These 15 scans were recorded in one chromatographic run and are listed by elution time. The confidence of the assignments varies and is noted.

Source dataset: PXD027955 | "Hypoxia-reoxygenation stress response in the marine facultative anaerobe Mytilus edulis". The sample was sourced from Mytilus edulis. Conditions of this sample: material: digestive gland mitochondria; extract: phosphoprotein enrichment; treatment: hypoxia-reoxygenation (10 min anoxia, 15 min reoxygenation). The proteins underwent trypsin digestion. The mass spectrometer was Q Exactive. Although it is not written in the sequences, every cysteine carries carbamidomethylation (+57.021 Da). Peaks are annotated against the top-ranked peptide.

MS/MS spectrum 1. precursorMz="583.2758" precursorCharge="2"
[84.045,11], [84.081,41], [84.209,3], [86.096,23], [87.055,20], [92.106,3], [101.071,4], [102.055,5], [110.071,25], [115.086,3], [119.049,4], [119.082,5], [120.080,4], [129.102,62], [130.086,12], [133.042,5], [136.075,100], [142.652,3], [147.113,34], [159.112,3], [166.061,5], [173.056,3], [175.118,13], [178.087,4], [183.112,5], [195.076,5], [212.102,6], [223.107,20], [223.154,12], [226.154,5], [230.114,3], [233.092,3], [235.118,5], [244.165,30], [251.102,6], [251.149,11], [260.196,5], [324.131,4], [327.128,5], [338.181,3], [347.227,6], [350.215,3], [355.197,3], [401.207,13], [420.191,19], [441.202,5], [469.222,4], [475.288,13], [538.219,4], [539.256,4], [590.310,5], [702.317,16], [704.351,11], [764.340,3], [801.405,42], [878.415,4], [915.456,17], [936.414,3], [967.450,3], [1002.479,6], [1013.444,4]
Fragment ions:
147.113: y1
347.227: y3
475.288: y5
590.310: y6
704.351: y7
801.405: y8
401.207: y8²⁺
915.456: y9
1002.479: y10
251.102: b2
129.102: y1-H2O
130.086: y1-NH3
233.092: b2-H2O
223.107: a2
173.056: internal DG
212.102: internal NP
230.114: internal GAT
327.128: internal PND
84.081: imm K-NH3
87.055: imm N
136.075: imm Y
Assignment: YSNPNDGATVK, probability 0.99
Intensity explained: 60% | Taxon: Mytilus edulis

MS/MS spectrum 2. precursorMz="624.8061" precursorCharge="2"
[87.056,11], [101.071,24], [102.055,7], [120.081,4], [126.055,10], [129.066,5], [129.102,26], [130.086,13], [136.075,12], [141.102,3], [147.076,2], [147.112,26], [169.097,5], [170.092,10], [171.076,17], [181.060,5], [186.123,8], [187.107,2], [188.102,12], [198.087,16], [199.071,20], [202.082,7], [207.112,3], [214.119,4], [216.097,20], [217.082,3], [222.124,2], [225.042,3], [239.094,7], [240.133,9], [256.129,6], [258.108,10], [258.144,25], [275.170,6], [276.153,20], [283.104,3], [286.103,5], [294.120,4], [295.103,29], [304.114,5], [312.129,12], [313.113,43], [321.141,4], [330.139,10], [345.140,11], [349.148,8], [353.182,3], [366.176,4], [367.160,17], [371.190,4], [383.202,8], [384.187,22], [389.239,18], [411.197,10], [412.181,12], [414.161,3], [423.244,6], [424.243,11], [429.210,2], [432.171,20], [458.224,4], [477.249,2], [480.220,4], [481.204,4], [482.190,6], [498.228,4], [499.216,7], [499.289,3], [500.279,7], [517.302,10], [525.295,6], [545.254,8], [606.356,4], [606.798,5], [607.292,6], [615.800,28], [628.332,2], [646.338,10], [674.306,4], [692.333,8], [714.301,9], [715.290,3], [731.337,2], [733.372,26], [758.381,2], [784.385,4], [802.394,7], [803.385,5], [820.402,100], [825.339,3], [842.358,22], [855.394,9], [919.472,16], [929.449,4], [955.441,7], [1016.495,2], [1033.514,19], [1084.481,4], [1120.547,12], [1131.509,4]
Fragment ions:
147.112: y1
276.153: y2
389.239: y3
517.302: y4
646.338: y5
733.372: y6
820.402: y7
919.472: y8
1033.514: y9
1120.547: y10
216.097: b2
330.139: b3
429.210: b4
129.102: y1-H2O
130.086: y1-NH3
258.144: y2-H2O
499.289: y4-H2O
628.332: y5-H2O
802.394: y7-H2O
803.385: y7-NH3
1016.495: y9-NH3
198.087: b2-H2O
199.071: b2-NH3
312.129: b3-H2O
313.113: b3-NH3
411.197: b4-H2O
412.181: b4-NH3
498.228: b5-H2O
499.216: b5-NH3
714.301: b7-H2O
715.290: b7-NH3
842.358: b8-H2O
955.441: b9-H2O
1084.481: b10-H2O
101.071: a1
188.102: a2
615.800: precursor-H2O²⁺
169.097: internal VS-H2O
186.123: internal NV-CO
187.107: internal VS
202.082: internal SN
214.119: internal NV
217.082: internal SE
258.108: internal EQ
286.103: internal SSE-H2O
304.114: internal SSE
345.140: internal SEQ
353.182: internal EQI-H2O
371.190: internal EQI
432.171: internal SSEQ
458.224: internal SEQI
87.056: imm N
102.055: imm E
Assignment: QSNVSSEQIEK, probability 0.99
Intensity explained: 70% | Taxon: Mytilus edulis

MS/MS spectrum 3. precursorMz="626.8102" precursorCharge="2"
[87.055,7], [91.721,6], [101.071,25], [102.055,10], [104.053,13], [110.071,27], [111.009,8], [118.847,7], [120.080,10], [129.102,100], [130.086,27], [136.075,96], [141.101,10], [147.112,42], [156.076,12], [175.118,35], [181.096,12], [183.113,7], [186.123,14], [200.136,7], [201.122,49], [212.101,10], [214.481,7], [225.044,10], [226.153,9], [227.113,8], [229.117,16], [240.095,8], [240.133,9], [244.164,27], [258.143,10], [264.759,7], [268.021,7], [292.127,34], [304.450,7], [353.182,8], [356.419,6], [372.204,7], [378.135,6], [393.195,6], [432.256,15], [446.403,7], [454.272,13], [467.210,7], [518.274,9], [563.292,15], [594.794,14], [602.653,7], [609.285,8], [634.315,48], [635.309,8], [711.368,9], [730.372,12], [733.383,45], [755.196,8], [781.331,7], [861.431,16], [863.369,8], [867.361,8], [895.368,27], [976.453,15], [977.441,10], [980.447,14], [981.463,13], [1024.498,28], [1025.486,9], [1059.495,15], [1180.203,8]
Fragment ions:
147.112: y1
432.256: y3
634.315: y5
733.383: y6
861.431: y7
1024.498: y8
229.117: b2
129.102: y1-H2O
130.086: y1-NH3
102.055: a1
201.122: a2
101.071: imm Q
136.075: imm Y
Assignment: EVYQVSDERK, probability 0.99
Intensity explained: 46%

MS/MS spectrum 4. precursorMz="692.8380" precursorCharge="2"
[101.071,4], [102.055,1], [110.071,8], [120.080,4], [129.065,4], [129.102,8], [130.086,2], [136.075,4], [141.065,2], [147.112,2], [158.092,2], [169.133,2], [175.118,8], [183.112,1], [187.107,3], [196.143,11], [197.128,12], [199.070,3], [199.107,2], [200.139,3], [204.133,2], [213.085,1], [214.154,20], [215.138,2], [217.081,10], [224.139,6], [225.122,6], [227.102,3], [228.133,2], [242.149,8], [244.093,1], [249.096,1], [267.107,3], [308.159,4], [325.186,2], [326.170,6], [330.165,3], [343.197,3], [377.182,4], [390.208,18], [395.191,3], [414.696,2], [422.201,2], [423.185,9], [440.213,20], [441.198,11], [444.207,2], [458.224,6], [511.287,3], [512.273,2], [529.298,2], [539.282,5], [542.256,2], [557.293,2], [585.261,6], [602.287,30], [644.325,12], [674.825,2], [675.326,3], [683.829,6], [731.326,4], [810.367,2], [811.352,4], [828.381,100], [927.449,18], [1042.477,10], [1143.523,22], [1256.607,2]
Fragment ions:
175.118: y1
390.208: y3
602.287: y5
731.326: y6
828.381: y7
414.696: y7²⁺
927.449: y8
1042.477: y9
1143.523: y10
1256.607: y11
242.149: b2
343.197: b3
458.224: b4
557.293: b5
158.092: y1-NH3
585.261: y5-NH3
810.367: y7-H2O
811.352: y7-NH3
224.139: b2-H2O
225.122: b2-NH3
325.186: b3-H2O
326.170: b3-NH3
440.213: b4-H2O
441.198: b4-NH3
539.282: b5-H2O
101.071: a1
214.154: a2
529.298: a5
683.829: precursor-H2O²⁺
169.133: internal VP-CO
197.128: internal VP
199.070: internal TD-H2O
199.107: internal PE-CO
213.085: internal PD
215.138: internal LT
217.081: internal TD
227.102: internal PE
330.165: internal LTD
102.055: imm E
Assignment: QLTDVPEPDSQR, probability 0.99
Intensity explained: 77% | Taxon: Mytilus edulis

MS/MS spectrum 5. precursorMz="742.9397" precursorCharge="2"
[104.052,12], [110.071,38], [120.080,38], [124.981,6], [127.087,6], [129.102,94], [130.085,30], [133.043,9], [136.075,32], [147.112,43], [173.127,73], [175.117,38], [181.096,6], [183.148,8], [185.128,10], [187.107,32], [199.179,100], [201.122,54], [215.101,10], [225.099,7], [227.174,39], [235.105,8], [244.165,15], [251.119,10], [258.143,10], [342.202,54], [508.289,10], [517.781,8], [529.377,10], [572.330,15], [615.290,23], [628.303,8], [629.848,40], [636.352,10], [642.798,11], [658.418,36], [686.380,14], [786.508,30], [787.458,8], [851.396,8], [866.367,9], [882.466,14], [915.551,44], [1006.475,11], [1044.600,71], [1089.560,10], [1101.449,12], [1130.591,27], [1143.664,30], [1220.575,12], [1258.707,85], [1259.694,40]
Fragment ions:
147.112: y1
529.377: y4
658.418: y5
786.508: y6
915.551: y7
1044.600: y8
1143.664: y9
572.330: y9²⁺
1258.707: y10
629.848: y10²⁺
686.380: y11²⁺
227.174: b2
342.202: b3
129.102: y1-H2O
130.085: y1-NH3
199.179: a2
187.107: internal DV-CO
215.101: internal DV
258.143: internal EK
Assignment: LIDVEEKEILRK, probability 0.99
Intensity explained: 57% | Taxon: Mytilus edulis

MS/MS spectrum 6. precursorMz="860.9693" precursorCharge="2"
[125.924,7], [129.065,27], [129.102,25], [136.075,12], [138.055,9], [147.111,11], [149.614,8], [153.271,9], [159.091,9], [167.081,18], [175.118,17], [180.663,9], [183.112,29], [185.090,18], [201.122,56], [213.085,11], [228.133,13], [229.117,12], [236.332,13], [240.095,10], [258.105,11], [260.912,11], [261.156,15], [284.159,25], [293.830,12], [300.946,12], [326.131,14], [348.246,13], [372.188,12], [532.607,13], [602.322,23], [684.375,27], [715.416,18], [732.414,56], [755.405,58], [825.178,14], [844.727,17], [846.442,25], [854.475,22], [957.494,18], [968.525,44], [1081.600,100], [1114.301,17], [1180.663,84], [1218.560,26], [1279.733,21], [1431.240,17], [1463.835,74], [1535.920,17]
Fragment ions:
175.118: y1
684.375: y6
755.405: y7
854.475: y8
968.525: y9
1081.600: y10
1180.663: y11
1279.733: y12
1463.835: y14
732.414: y14²⁺
258.105: b2
240.095: b2-H2O
167.081: internal PS-H2O
185.090: internal PS
228.133: internal LN
284.159: internal PSV
Assignment: EQPSVVLNVAHTTAVR, probability 0.99
Intensity explained: 52% | Taxon: Mytilus edulis

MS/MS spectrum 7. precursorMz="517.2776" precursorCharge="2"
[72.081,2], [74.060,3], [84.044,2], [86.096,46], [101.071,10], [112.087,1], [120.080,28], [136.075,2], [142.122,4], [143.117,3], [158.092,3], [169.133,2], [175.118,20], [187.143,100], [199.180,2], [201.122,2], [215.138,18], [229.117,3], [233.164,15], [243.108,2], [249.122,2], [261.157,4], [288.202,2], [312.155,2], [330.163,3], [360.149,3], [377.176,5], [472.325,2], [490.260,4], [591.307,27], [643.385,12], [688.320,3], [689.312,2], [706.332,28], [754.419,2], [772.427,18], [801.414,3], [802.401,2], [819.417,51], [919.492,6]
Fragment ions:
175.118: y1
377.176: y3
490.260: y4
591.307: y5
706.332: y6
819.417: y7
215.138: b2
158.092: y1-NH3
360.149: y3-NH3
688.320: y6-H2O
689.312: y6-NH3
801.414: y7-H2O
74.060: a1
187.143: a2
201.122: internal LS
229.117: internal ID
312.155: internal IDT-H2O
330.163: internal IDT
86.096: imm L/I
112.087: imm R-NH3
Assignment: TIIDTLSDR, probability 0.99
Intensity explained: 73% | Taxon: Mytilus edulis

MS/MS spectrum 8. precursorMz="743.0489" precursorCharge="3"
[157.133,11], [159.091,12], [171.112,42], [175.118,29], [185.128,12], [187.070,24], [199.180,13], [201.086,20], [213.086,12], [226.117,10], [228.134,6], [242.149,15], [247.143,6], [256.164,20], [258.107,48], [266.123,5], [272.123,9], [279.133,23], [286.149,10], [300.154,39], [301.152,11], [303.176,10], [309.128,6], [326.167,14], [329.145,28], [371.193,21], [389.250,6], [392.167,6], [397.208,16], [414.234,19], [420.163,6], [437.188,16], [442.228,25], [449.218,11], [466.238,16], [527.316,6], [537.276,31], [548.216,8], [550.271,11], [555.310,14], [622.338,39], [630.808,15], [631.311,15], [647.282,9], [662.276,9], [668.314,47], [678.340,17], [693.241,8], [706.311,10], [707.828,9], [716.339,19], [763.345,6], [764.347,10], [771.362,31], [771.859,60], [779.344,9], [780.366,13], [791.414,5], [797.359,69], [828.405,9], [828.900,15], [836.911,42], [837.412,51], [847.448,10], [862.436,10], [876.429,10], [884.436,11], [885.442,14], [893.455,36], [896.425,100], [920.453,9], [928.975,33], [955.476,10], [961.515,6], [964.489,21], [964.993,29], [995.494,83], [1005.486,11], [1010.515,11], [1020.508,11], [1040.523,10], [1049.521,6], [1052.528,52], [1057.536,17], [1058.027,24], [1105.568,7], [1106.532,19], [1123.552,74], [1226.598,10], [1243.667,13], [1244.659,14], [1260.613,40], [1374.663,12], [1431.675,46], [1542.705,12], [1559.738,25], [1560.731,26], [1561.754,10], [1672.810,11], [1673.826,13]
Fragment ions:
175.118: y1
303.176: y2
466.238: y3
537.276: y4
668.314: y5
797.359: y6
896.425: y7
995.494: y8
1123.552: y9
1260.613: y10
630.808: y10²⁺
1374.663: y11
1431.675: y12
716.339: y12²⁺
1559.738: y13
780.366: y13²⁺
1672.810: y14
836.911: y14²⁺
893.455: y15²⁺
928.975: y16²⁺
964.489: y17²⁺
171.112: b2
300.154: b3
371.193: b4
442.228: b5
555.310: b6
286.149: y2-NH3
779.344: y6-H2O
1106.532: y9-NH3
707.828: y12-NH3²⁺
1542.705: y13-NH3
771.362: y13-H2O²⁺
771.859: y13-NH3²⁺
828.405: y14-NH3²⁺
920.453: y16-NH3²⁺
955.476: y17-H2O²⁺
1020.508: y18-NH3²⁺
1673.826: b16-NH3
837.412: b16-NH3²⁺
414.234: a5
527.316: a6
157.133: internal AL-CO
185.128: internal AL
187.070: internal GE
201.086: internal EA
228.134: internal QV
242.149: internal LQ
256.164: internal AAL
258.107: internal GEA
266.123: internal HQ
272.123: internal EAA
309.128: internal GNH
329.145: internal GEAA
437.188: internal QGNH
631.311: y10²⁺ 13C
828.900: y14-NH3²⁺ 13C
964.993: y17²⁺ 13C
1560.731: y13 13C
Assignment: LGEAALLQGNHQVVEMAYQR, probability 0.99
Intensity explained: 74%

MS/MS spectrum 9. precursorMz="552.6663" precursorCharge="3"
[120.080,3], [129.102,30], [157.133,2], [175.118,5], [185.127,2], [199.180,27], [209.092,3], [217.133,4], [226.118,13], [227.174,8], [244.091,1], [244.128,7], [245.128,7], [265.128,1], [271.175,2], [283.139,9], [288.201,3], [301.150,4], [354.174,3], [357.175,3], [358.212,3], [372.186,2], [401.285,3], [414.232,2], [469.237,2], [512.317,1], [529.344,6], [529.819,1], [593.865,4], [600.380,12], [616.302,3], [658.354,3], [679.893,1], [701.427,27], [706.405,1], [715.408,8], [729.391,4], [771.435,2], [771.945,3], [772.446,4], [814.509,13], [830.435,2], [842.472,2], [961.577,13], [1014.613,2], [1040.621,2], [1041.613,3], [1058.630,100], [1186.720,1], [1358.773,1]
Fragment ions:
1058.630: y9
529.819: y9²⁺
1186.720: y10
593.865: y10²⁺
1358.773: y12
679.893: y12²⁺
185.127: b2
129.102: y1-H2O
1040.621: y9-H2O
1041.613: y9-NH3
157.133: a2
414.232: internal LGDK
Assignment: ALLGDKKIVIESEIK, probability 0.70

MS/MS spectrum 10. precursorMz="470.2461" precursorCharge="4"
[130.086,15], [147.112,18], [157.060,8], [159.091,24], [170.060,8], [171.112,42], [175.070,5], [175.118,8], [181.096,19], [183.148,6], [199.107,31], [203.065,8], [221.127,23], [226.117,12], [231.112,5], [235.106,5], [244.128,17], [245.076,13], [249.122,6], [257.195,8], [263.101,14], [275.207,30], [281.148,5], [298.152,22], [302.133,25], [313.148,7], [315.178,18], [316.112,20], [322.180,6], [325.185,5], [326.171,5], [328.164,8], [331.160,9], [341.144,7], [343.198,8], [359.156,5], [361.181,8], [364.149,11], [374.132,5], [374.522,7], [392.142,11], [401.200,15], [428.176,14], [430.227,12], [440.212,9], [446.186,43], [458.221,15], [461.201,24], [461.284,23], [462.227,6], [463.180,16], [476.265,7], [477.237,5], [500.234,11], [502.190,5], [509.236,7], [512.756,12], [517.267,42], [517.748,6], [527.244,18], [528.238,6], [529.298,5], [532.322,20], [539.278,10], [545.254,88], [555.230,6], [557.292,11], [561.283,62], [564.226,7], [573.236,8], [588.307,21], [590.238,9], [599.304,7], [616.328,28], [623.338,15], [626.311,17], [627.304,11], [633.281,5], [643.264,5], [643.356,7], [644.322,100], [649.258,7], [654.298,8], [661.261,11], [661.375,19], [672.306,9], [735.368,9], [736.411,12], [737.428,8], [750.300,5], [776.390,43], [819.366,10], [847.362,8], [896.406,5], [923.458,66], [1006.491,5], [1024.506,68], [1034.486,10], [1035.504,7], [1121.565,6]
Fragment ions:
147.112: y1
275.207: y2
461.284: y3
532.322: y4
221.127: y5³⁺
776.390: y6
923.458: y7
1024.506: y8
512.756: y8²⁺
1121.565: y9
561.283: y9²⁺
374.522: y9³⁺
244.128: b2
331.160: b3
446.186: b4
545.254: b5
644.322: b6
130.086: y1-NH3
257.195: y2-H2O
643.356: y5-H2O
322.180: y5-H2O²⁺
1006.491: y8-H2O
226.117: b2-H2O
313.148: b3-H2O
428.176: b4-H2O
527.244: b5-H2O
626.311: b6-H2O
616.328: a6
171.112: internal PT-CO
175.070: internal SD-CO
181.096: internal PT-H2O
199.107: internal PT
203.065: internal SD
231.112: internal TF-H2O
235.106: internal FD-CO
245.076: internal DE
249.122: internal TF
263.101: internal FD
302.133: internal SDV
315.178: internal WK
316.112: internal DEA
364.149: internal TFD
374.132: internal FDE-H2O
392.142: internal FDE
401.200: internal SDVV
430.227: internal KSDV
461.201: internal PTFD
463.180: internal FDEA
502.190: internal DEAW
159.091: imm W
Assignment: DKSDVVIPTFDEAWKK, probability 0.99
Intensity explained: 70%

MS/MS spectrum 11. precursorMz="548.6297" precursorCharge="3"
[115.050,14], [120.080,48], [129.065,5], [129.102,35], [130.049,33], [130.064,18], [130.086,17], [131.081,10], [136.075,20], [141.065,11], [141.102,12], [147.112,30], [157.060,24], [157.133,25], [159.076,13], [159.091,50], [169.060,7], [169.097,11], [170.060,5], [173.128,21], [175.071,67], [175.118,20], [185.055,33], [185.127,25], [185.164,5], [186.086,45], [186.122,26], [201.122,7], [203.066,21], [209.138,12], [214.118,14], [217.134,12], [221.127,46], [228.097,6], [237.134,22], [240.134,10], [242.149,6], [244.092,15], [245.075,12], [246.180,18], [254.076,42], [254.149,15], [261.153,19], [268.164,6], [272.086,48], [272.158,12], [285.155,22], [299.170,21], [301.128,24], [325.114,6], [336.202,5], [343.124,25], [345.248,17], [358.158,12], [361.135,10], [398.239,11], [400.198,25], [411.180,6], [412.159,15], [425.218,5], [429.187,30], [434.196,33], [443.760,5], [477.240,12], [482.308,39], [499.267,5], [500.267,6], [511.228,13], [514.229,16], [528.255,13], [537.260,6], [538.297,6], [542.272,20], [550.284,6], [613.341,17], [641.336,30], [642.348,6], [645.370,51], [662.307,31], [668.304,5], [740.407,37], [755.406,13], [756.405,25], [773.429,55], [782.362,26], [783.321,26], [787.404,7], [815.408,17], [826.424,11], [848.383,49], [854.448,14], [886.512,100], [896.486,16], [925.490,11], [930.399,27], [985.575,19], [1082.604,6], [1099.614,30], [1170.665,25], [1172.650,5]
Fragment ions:
147.112: y1
246.180: y2
345.248: y3
173.128: y3²⁺
482.308: y4
645.370: y5
773.429: y6
886.512: y7
443.760: y7²⁺
985.575: y8
1099.614: y9
1170.665: y10
203.066: b2
361.135: b4
129.102: y1-H2O
130.086: y1-NH3
756.405: y6-NH3
1082.604: y9-NH3
185.055: b2-H2O
272.086: b3-H2O
343.124: b4-H2O
175.071: a2
254.149: internal SAL-H2O
272.158: internal SAL
285.155: internal ANV
299.170: internal LAN
336.202: internal HVV
398.239: internal LANV
400.198: internal YHV
429.187: internal QYH
499.267: internal YHVV
528.255: internal QYHV
542.272: internal LQYH
136.075: imm Y
Assignment: DSSALANVLQYHVVK, probability 0.99
Intensity explained: 44% | Taxon: Mytilus edulis

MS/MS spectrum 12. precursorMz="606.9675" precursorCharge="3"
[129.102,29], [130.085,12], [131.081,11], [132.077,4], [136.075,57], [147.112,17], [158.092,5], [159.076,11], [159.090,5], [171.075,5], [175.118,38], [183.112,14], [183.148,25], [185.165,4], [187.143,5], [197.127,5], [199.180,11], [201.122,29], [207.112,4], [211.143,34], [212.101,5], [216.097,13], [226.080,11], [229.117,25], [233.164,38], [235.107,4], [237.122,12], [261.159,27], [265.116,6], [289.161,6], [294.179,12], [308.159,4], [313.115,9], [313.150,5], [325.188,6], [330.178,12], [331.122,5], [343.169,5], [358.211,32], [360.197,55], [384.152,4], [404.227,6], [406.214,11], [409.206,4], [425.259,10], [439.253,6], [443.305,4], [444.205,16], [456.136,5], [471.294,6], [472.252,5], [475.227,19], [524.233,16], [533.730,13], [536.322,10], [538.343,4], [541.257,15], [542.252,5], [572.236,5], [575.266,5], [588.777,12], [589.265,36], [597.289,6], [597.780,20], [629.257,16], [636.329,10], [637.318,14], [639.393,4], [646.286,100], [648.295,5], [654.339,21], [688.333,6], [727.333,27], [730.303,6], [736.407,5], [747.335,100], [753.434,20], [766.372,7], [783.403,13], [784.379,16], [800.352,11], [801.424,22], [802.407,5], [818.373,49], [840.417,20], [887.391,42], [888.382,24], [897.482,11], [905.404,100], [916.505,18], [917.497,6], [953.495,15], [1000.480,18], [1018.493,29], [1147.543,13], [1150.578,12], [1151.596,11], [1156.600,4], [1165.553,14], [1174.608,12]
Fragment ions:
175.118: y1
289.161: y2
360.197: y3
475.227: y4
589.265: y5
646.286: y6
747.335: y7
818.373: y8
905.404: y9
1018.493: y10
1165.553: y11
229.117: b2
444.205: b4
541.257: b5
654.339: b6
158.092: y1-NH3
343.169: y3-NH3
572.236: y5-NH3
629.257: y6-NH3
730.303: y7-NH3
800.352: y8-H2O
887.391: y9-H2O
888.382: y9-NH3
1000.480: y10-H2O
1147.543: y11-H2O
524.233: b5-NH3
636.329: b6-H2O
637.318: b6-NH3
783.403: b7-H2O
784.379: b7-NH3
201.122: a2
131.081: internal SA-CO
159.076: internal SA
183.148: internal PL-CO
211.143: internal PL
212.101: internal NP
216.097: internal TN
233.164: internal LF-CO
261.159: internal LF
313.115: internal DTN-H2O
313.150: internal TNP
325.188: internal NPL
331.122: internal DTN
358.211: internal PLF
471.294: internal PLFI
472.252: internal NPLF
Assignment: LDTNPLFISATGNDANR, probability 0.99
Intensity explained: 66% | Taxon: Mytilus edulis

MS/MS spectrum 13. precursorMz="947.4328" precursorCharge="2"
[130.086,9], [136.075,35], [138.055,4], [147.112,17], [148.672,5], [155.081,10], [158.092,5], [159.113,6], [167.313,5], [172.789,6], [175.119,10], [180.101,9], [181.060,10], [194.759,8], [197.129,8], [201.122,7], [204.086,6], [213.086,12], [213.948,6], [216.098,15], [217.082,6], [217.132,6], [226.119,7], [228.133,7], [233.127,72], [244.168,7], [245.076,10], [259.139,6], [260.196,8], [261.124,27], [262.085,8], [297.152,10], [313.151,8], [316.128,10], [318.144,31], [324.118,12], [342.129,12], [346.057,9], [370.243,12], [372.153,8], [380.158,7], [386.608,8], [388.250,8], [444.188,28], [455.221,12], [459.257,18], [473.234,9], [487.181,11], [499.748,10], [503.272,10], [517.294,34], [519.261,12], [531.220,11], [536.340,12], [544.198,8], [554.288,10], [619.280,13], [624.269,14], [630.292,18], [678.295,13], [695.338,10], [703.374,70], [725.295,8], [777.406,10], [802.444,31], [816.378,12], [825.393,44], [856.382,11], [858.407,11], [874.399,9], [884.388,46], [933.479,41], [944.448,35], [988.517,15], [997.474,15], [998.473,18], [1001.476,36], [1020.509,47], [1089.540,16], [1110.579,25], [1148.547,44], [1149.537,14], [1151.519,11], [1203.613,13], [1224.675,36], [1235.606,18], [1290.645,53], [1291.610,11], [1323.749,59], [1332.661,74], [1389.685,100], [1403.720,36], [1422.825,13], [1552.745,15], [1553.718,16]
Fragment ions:
147.112: y1
260.196: y2
388.250: y3
517.294: y4
703.374: y5
802.444: y6
933.479: y7
1020.509: y8
1235.606: y10
1332.661: y11
1389.685: y12
695.338: y12²⁺
1552.745: y13
825.393: y14²⁺
245.076: b2
342.129: b3
130.086: y1-NH3
370.243: y3-H2O
874.399: y15-NH3²⁺
324.118: b3-H2O
487.181: b4-H2O
544.198: b5-H2O
217.082: a2
313.151: internal PSQ
318.144: internal PYG
444.188: internal WEQ
531.220: internal PSQSM
630.292: internal PSQSMV
136.075: imm Y
Assignment: EDPYGPSQSMVWEQIK, probability 0.99
Intensity explained: 42%

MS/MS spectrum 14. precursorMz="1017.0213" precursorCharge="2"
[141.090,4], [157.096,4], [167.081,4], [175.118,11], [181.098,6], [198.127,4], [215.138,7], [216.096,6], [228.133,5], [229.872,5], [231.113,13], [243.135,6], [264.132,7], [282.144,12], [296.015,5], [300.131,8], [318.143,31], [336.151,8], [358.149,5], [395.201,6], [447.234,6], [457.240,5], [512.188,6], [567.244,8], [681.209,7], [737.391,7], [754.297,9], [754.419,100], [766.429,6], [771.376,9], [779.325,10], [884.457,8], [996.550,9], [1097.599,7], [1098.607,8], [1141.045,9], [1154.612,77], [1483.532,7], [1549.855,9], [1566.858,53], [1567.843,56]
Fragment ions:
175.118: y1
447.234: y4
754.419: y7
996.550: y9
1097.599: y10
1154.612: y11
1566.858: y15
336.151: b3
737.391: y7-NH3
884.457: y17-NH3²⁺
231.113: b2-H2O
318.143: b3-H2O
215.138: internal TI
216.096: internal NT
243.135: internal LE
1098.607: y10 13C
Assignment: FTSMPTTIGTLEPPLGNTR, probability 0.90
Intensity explained: 62%

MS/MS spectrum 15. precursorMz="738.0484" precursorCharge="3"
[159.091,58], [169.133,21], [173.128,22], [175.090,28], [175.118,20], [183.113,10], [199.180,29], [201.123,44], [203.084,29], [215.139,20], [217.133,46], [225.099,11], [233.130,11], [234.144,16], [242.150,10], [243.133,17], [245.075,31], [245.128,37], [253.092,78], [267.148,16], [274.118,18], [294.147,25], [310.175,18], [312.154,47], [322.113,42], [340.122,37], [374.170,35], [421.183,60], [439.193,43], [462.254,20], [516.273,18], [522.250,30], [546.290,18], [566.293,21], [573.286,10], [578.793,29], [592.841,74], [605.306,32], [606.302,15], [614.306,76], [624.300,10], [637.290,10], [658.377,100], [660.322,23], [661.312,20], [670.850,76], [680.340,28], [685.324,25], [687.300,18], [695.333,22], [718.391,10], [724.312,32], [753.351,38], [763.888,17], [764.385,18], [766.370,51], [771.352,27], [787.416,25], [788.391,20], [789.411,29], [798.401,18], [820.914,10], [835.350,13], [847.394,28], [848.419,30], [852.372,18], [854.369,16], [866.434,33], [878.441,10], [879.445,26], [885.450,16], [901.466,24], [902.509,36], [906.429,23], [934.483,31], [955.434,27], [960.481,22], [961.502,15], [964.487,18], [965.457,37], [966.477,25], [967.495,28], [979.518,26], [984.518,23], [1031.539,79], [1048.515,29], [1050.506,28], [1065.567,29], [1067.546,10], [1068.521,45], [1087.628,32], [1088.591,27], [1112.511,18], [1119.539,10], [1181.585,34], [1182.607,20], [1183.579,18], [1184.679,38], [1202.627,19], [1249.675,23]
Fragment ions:
234.144: y2
462.254: y4
658.377: y6
787.416: y7
934.483: y8
1031.539: y9
516.273: y9²⁺
203.084: b2
854.369: b8
955.434: b9
1068.521: b10
1181.585: b11
1050.506: b10-H2O
175.090: a2
Assignment: AMLESQGHTLIPFEPVDISK, probability 0.99
Intensity explained: 18%